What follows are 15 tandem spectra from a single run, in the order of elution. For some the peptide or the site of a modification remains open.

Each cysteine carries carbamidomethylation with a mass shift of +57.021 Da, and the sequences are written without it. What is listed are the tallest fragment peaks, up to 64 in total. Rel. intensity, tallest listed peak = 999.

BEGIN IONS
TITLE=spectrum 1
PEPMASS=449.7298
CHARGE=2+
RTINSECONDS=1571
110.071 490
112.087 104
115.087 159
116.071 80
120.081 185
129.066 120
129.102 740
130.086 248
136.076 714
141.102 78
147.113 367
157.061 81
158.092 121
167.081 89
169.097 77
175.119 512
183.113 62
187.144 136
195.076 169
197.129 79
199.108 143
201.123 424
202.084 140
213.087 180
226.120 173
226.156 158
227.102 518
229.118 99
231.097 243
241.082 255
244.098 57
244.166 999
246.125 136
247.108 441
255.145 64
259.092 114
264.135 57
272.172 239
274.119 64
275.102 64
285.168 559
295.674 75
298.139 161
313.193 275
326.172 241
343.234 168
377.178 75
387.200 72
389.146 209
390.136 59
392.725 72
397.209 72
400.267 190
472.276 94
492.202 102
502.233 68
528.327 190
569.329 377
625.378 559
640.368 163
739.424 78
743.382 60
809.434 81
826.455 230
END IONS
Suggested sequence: EEAPEVPK 99%
PTMs: none
Backbone bonds with an ion: 6 of 7
Protein: Microtubule associated protein 1B (MAP1B, A0A5F9DI35)
Species: Oryctolagus cuniculus
Observed mass: 897.445 Da
Peak annotations:
147.11 y1
244.17 y2
343.23 y3
472.28 y4
569.33 y5
285.17 y5++
640.37 y6
259.09 b2
129.10 y1-H2O
130.09 y1-NH3
226.16 y2-H2O
241.08 b2-H2O
231.10 a2
298.14 internal EAP
326.17 internal PEV
397.21 internal APEV

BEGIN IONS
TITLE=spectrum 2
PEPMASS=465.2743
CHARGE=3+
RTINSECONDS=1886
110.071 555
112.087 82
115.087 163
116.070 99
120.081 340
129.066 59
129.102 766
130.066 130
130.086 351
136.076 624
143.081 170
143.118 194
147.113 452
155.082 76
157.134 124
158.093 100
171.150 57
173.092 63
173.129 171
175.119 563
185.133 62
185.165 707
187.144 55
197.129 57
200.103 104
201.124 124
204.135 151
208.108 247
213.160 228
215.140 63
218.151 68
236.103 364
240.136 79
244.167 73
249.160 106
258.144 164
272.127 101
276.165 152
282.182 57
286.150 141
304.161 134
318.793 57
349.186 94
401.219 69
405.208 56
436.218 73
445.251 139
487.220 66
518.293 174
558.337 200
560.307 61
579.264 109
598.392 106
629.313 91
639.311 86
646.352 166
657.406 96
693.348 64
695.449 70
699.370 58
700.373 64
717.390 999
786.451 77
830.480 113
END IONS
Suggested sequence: VLKENDPPIAVAK 90%
PTMs: none
Backbone bonds with an ion: 5 of 12
Protein: Protein disulfide-isomerase (PDIA4, G1SFV1)
Species: Oryctolagus cuniculus
Observed mass: 1392.801 Da
Peak annotations:
147.11 y1
218.15 y2
598.39 y6
695.45 y7
213.16 b2
699.37 b6
129.10 y1-H2O
130.09 y1-NH3
201.12 y2-NH3
185.17 a2

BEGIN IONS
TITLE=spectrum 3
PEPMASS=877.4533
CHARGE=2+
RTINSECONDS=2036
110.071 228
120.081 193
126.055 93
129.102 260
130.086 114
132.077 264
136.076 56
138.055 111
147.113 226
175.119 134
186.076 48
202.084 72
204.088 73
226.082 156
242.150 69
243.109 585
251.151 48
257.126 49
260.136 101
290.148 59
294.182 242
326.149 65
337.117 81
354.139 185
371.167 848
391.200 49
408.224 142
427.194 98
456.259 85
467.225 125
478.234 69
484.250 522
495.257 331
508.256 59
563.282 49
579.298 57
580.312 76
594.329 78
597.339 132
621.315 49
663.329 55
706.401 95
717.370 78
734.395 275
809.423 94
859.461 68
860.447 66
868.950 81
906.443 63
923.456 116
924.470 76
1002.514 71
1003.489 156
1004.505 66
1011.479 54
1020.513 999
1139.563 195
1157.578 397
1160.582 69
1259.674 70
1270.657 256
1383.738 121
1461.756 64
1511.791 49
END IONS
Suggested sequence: NQQIIHPNNTVSNFK 99%
PTMs: none
Backbone bonds with an ion: 12 of 14
Protein: Heat shock protein 105 kDa (HSPH1, A0A5F9CER0)
Species: Oryctolagus cuniculus
Observed mass: 1752.892 Da
Peak annotations:
147.11 y1
294.18 y2
408.22 y3
495.26 y4
594.33 y5
809.42 y7
923.46 y8
1020.51 y9
1157.58 y10
1270.66 y11
1383.74 y12
1511.79 y13
243.11 b2
371.17 b3
484.25 b4
597.34 b5
734.40 b6
1160.58 b10
129.10 y1-H2O
130.09 y1-NH3
391.20 y3-NH3
478.23 y4-NH3
1003.49 y9-NH3
1139.56 y10-H2O
226.08 b2-NH3
354.14 b3-NH3
467.23 b4-NH3
580.31 b5-NH3
717.37 b6-NH3
456.26 a4
706.40 a6
202.08 internal SN
242.15 internal QI
251.15 internal IH
257.13 internal QQ
326.15 internal PNN
427.19 internal PNNT
110.07 imm. H
120.08 imm. F

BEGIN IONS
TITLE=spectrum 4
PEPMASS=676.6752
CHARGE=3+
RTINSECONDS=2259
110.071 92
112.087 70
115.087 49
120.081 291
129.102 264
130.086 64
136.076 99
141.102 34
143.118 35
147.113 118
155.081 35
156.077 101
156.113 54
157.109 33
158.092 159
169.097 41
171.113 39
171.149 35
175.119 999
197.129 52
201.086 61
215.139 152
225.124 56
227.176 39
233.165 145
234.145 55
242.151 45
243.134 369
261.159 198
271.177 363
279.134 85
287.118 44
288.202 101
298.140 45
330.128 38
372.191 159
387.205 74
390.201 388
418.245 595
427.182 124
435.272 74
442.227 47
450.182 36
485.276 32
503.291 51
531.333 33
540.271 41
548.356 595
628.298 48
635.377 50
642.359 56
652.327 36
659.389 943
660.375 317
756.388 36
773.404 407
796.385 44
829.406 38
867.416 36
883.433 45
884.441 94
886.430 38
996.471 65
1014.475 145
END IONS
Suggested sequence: EEKPSVSGAEIQPAEEISK 60%; or something else 40%
Observed mass: 2027.004 Da
Peak annotations:
147.11 y1
234.15 y2
773.40 y7
387.21 y7++
1014.48 b10
129.10 y1-H2O
130.09 y1-NH3
884.44 y8-NH3
442.23 y8-H2O++
652.33 b6-H2O
796.39 b8-H2O
867.42 b9-H2O
996.47 b10-H2O

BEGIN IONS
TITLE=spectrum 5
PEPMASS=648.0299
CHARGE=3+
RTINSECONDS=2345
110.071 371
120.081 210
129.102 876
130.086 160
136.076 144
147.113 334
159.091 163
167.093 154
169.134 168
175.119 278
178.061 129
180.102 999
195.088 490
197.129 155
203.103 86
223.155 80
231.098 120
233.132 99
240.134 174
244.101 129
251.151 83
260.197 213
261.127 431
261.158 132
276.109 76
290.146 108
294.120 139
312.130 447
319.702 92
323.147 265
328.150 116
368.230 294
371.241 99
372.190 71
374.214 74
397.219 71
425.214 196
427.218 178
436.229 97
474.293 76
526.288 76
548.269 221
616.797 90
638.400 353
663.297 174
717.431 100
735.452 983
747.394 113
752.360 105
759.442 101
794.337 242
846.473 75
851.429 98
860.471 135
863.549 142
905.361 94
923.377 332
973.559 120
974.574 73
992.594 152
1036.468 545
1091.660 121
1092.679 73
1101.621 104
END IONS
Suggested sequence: SSHLPTEVVEKPPAVPVR 99%
PTMs: none
Backbone bonds with an ion: 10 of 17
Protein: Microtubule associated protein 1B (MAP1B, A0A5F9DI35)
Species: Oryctolagus cuniculus
Observed mass: 1941.068 Da
Peak annotations:
175.12 y1
371.24 y3
638.40 y6
319.70 y6++
735.45 y7
368.23 y7++
863.55 y8
992.59 y9
1091.66 y10
759.44 y14++
312.13 b3
425.21 b4
752.36 b7
851.43 b8
974.57 y9-H2O
294.12 b3-H2O
397.22 a4
328.15 internal PTE
427.22 internal PTEV
526.29 internal PTEVV
110.07 imm. H
Probable second peptide in the scan: GHQLLSADVDIK, 2+, precursor 648.35. Ions: y1 147.11, b2 195.09, y2 260.20, b3 323.15, b4 436.23, y4 474.29, y7 747.39, y8 860.47, y9 973.56, y10 1101.62

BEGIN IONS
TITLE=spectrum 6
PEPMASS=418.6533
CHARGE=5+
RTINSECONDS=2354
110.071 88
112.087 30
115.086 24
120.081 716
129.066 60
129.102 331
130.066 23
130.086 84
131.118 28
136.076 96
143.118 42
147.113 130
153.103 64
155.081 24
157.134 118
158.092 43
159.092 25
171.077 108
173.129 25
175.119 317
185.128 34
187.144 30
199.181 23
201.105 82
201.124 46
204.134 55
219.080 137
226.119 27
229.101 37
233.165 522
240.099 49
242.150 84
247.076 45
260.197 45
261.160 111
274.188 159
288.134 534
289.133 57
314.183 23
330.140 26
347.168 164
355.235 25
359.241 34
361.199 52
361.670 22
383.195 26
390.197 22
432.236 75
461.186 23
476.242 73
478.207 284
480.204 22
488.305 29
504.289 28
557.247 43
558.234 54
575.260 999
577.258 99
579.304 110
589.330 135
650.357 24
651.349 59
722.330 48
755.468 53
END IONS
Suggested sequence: KKPLHLISSSDKPGLDLLK 90%
PTMs: none
Backbone bonds with an ion: 7 of 18
Protein: Vacuolar protein sorting 13 homolog C (VPS13C, G1SID3)
Species: Oryctolagus cuniculus
Observed mass: 2088.230 Da
Peak annotations:
147.11 y1
260.20 y2
187.14 y3++
488.31 y4
755.47 y7
129.10 b2++
359.24 b6++
130.09 y1-NH3
110.07 imm. H
Probable second peptide in the scan: IFPMGDR, 2+, precursor 418.21. Ions: y1 175.12, b2 261.16, y3 347.17, y4 478.21, y5 575.26, y6 722.33

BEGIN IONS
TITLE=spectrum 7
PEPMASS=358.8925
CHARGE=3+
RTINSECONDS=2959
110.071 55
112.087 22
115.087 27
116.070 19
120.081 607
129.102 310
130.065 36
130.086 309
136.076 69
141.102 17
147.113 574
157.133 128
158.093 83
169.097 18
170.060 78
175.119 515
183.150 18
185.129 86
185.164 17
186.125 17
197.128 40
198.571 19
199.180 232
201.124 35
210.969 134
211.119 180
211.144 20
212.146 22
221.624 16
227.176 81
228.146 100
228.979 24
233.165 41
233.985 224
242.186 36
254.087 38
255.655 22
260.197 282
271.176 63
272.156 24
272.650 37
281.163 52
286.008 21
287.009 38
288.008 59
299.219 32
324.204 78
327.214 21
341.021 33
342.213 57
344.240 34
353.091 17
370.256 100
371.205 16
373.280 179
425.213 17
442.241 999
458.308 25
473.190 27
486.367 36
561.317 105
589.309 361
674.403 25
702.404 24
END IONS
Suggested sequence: ARVDFILLK 99%
PTMs: none
Backbone bonds with an ion: 7 of 8
Protein: Tenascin-R (TNR, G1TEG5)
Species: Oryctolagus cuniculus
Observed mass: 1073.656 Da
Peak annotations:
147.11 y1
260.20 y2
373.28 y3
486.37 y4
228.15 b2
327.21 b3
442.24 b4
221.62 b4++
589.31 b5
129.10 y1-H2O
130.09 y1-NH3
242.19 y2-H2O
211.12 b2-NH3
425.21 b4-NH3
299.22 a3
561.32 a5
199.18 internal IL-CO
227.18 internal IL
371.21 internal RVD
112.09 imm. R-NH3
120.08 imm. F

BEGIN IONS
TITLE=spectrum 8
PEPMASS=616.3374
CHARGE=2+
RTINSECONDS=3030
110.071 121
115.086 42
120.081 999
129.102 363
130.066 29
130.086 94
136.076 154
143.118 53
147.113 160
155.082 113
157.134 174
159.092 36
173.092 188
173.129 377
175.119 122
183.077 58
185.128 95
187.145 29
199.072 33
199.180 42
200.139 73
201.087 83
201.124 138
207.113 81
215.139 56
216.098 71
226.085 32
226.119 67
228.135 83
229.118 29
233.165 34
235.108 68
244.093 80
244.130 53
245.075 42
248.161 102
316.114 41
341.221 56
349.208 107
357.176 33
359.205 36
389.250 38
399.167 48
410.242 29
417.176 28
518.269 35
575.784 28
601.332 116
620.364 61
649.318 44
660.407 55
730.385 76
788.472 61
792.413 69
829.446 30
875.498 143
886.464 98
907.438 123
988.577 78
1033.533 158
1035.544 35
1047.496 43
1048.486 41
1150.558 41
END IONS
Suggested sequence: NELSGALTGLTR 90%
PTMs: none
Backbone bonds with an ion: 6 of 11
Protein: threonine--tRNA ligase (TARS1, G1SDU6)
Species: Oryctolagus cuniculus
Observed mass: 1230.660 Da
Peak annotations:
175.12 y1
389.25 y3
660.41 y6
788.47 y8
875.50 y9
988.58 y10
244.09 b2
357.18 b3
226.09 b2-H2O
216.10 a2
Probable second peptide in the scan: EAFSLFDKDGDGTITTK, 3+, precursor 615.63. Ions: y1 147.11, b2 201.09, y2 248.16, y3 349.21, y6 620.36, y8 792.41, y9 907.44, y11 1150.56

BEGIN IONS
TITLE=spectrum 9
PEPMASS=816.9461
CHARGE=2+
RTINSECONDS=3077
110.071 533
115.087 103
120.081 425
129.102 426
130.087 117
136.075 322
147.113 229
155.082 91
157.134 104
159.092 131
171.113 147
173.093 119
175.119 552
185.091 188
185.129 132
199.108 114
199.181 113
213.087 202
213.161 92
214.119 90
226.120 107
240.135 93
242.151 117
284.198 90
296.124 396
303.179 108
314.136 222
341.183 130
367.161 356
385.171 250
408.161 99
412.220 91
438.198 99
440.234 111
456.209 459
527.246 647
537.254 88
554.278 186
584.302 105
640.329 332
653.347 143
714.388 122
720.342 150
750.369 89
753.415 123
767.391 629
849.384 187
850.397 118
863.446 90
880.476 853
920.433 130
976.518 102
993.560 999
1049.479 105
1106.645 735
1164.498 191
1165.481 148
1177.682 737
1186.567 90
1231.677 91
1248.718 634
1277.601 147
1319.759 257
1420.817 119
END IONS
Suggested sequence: DPTAAALLLNVNHQR 99%
PTMs: none
Backbone bonds with an ion: 13 of 14
Protein: Glutathione S-transferase omega (GSTO1, A0A5F9DQL3)
Species: Oryctolagus cuniculus
Observed mass: 1631.878 Da
Peak annotations:
175.12 y1
303.18 y2
440.23 y3
554.28 y4
653.35 y5
767.39 y6
880.48 y7
993.56 y8
1106.65 y9
1177.68 y10
1248.72 y11
1319.76 y12
1420.82 y13
213.09 b2
314.14 b3
385.17 b4
456.21 b5
527.25 b6
640.33 b7
753.42 b8
537.25 y4-NH3
750.37 y6-NH3
863.45 y7-NH3
1231.68 y11-NH3
296.12 b3-H2O
367.16 b4-H2O
438.20 b5-H2O
185.09 a2
155.08 internal TA-H2O
157.13 internal AL-CO
171.11 internal PT-CO
173.09 internal TA
185.13 internal AL
199.11 internal PT
214.12 internal NV
341.18 internal PTAA
412.22 internal PTAAA
110.07 imm. H

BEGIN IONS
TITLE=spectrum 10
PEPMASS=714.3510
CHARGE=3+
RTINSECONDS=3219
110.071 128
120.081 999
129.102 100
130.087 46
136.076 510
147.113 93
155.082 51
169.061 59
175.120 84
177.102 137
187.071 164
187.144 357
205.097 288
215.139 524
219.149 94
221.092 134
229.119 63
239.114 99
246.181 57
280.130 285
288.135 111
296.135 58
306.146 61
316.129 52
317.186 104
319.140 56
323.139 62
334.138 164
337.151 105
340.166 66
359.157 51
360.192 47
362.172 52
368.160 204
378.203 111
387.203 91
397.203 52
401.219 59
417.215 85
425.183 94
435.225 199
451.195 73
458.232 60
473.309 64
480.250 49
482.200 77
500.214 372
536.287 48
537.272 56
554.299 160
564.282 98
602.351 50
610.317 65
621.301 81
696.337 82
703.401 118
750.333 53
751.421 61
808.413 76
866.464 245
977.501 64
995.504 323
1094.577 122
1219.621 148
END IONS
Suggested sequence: THGMVPGLEPFSHYSLNVR 90%
PTMs: none
Backbone bonds with an ion: 7 of 18
Protein: Neuronal cell adhesion molecule (NRCAM, A0A5F9DCZ1)
Species: Oryctolagus cuniculus
Observed mass: 2140.031 Da
Peak annotations:
175.12 y1
751.42 y6
1219.62 y10
610.32 y10++
808.41 y14++
239.11 b2
296.14 b3
397.20 b8++
110.07 imm. H
120.08 imm. F
136.08 imm. Y

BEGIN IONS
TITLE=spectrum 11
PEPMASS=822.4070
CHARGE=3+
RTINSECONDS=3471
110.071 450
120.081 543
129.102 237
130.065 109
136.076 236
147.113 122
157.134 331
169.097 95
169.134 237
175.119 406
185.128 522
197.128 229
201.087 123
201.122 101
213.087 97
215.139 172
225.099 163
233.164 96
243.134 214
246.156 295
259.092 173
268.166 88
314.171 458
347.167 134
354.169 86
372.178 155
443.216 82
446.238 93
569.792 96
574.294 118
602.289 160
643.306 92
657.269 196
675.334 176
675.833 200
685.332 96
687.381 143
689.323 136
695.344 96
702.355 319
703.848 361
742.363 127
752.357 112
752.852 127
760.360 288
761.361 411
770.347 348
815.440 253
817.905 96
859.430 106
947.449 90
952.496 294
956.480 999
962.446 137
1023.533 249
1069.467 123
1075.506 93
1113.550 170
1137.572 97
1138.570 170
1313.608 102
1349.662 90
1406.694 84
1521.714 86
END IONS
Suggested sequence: TTENKTTSVGQMKNNNVDELNK 55%; or LENKTSVSVASWSSLNARMDNR 5%; or something else 40%
Another sequence also explains some of the peaks.
Observed mass: 2464.199 Da
Peak annotations, taking the likeliest candidate:
147.11 y1
752.36 y13++
574.29 b5
675.33 b6
1406.69 b13
703.85 b13++
817.91 b15++
129.10 y1-H2O
695.34 b13-NH3++
752.85 y13++ iso1

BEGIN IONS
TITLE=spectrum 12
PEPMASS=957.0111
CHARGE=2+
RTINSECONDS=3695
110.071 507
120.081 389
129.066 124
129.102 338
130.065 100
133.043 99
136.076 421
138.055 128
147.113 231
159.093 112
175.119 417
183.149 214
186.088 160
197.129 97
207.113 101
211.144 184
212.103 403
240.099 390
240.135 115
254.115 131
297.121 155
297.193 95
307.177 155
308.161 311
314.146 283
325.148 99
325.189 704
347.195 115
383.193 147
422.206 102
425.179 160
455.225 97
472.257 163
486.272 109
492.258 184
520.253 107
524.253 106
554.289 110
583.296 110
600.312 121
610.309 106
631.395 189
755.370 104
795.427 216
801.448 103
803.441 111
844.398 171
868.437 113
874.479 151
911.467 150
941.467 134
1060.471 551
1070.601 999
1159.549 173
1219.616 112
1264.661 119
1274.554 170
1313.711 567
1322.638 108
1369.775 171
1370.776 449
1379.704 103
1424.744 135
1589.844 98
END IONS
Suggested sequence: NPLFQPSQSLNQLVAEK 90%
PTMs: none
Backbone bonds with an ion: 7 of 16
Protein: Hydroxyacyl-coenzyme A dehydrogenase, mitochondrial (HADH, A0A5F9CYQ8)
Species: Oryctolagus cuniculus
Observed mass: 1912.008 Da
Peak annotations:
147.11 y1
347.20 y3
801.45 y7
1313.71 y12
212.10 b2
325.19 b3
472.26 b4
600.31 b5
129.10 y1-H2O
1424.74 y13-NH3
307.18 b3-H2O
308.16 b3-NH3
455.23 b4-NH3
583.30 b5-NH3
297.19 a3
486.27 internal PLFQ
120.08 imm. F

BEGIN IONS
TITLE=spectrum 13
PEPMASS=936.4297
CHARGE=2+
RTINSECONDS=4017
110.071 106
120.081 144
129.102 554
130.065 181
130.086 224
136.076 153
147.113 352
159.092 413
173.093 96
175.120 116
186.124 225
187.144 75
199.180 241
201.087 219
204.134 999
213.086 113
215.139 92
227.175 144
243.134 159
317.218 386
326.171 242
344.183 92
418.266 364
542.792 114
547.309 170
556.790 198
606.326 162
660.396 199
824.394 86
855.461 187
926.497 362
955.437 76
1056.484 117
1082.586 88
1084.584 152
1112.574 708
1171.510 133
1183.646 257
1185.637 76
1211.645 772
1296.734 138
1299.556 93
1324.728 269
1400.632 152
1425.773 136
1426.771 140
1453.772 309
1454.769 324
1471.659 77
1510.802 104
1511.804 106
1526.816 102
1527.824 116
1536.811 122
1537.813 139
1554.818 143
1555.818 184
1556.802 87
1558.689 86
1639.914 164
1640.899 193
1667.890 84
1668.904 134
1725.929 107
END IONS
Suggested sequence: AEISATQDTMMEEIFR 90%
PTMs: none
Backbone bonds with an ion: 10 of 15
Protein: Bleomycin hydrolase (BLMH, A0A5F9CNZ2)
Species: Oryctolagus cuniculus
Observed mass: 1870.845 Da
Peak annotations:
175.12 y1
824.39 y6
955.44 y7
1056.48 y8
1171.51 y9
1299.56 y10
1400.63 y11
1471.66 y12
1558.69 y13
201.09 b2
173.09 a2
120.08 imm. F

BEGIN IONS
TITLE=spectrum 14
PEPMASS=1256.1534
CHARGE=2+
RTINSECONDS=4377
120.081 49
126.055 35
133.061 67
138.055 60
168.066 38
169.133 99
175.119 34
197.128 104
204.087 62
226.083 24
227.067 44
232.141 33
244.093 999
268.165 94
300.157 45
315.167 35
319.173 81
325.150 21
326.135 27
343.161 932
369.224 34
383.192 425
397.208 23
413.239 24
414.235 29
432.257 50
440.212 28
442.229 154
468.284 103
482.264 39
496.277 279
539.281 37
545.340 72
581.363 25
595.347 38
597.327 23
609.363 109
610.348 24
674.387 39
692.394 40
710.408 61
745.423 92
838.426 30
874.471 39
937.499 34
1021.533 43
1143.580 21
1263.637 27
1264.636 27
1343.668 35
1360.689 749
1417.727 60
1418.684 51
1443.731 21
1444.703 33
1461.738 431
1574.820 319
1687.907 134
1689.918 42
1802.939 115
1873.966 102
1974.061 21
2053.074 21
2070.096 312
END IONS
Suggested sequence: DQVVPVADIITPNQFEAELLSGR 99%
PTMs: none
Backbone bonds with an ion: 20 of 22
Protein: Pyridoxal kinase (PDXK, G1U2B5)
Species: Oryctolagus cuniculus
Observed mass: 2510.292 Da
Peak annotations:
175.12 y1
232.14 y2
319.17 y3
432.26 y4
545.34 y5
674.39 y6
745.42 y7
874.47 y8
1021.53 y9
1263.64 y11
1360.69 y12
1461.74 y13
1574.82 y14
1687.91 y15
1802.94 y16
1873.97 y17
2070.10 y19
244.09 b2
343.16 b3
442.23 b4
539.28 b5
937.50 b9
1343.67 y12-NH3
1443.73 y13-H2O
1444.70 y13-NH3
2053.07 y19-NH3
226.08 b2-H2O
227.07 b2-NH3
325.15 b3-H2O
326.14 b3-NH3
315.17 a3
414.24 a4
169.13 internal VP-CO
197.13 internal VP
268.17 internal PVA
300.16 internal ADI
383.19 internal PVAD
413.24 internal ADII
496.28 internal PVADI
609.36 internal PVADII
120.08 imm. F
1264.64 y11 iso1

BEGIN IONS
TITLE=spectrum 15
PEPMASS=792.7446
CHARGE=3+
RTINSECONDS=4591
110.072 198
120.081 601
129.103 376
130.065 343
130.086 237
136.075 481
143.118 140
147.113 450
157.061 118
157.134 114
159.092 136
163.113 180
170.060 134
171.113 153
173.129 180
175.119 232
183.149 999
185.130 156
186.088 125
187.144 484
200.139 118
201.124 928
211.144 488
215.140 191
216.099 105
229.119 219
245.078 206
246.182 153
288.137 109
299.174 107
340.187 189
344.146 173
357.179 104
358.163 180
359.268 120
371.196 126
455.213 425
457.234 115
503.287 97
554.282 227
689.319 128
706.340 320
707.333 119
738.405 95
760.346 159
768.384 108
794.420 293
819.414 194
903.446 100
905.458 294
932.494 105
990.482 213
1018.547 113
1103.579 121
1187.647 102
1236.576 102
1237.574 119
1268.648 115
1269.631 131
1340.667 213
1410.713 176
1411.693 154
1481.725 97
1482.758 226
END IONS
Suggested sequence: DLPIEDVLAAASYLHMYDIVK 99%
PTMs: none
Backbone bonds with an ion: 10 of 20
Protein: Zinc finger and BTB domain-containing protein 18 (ZBTB18, G1SU62)
Species: Oryctolagus cuniculus
Observed mass: 2375.212 Da
Peak annotations:
147.11 y1
246.18 y2
359.27 y3
768.38 y6
905.46 y7
1018.55 y8
1268.65 y10
1410.71 y12
1481.73 y13
229.12 b2
129.10 y1-H2O
130.09 y1-NH3
1340.67 b13-H2O
201.12 a2
340.19 internal PIE
344.15 internal EDV
358.16 internal IED
455.21 internal PIED
457.23 internal IEDV
554.28 internal PIEDV
110.07 imm. H
136.08 imm. Y

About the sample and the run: Biological source: Oryctolagus cuniculus. Digestion: trypsin. Which instrument? Orbitrap Exploris 240.